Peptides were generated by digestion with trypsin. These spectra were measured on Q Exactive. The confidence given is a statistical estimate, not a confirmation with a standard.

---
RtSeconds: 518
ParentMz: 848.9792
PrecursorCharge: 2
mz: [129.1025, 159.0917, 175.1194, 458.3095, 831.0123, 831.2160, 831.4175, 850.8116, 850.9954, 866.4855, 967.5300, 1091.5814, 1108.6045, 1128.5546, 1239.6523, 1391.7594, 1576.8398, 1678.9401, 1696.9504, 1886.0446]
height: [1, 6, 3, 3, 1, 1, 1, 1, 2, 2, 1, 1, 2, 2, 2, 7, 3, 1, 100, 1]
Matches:
1) ALWTGALTPGRDAVLR, probability 60%
Annotated peaks:
ion	m/z
parent	1696.9504
b14-H2O	1391.7594
imm. W	159.0917
y1	175.1194
y4	458.3095
b12	1239.6523
y8-NH3	866.4855
y9-NH3	967.5300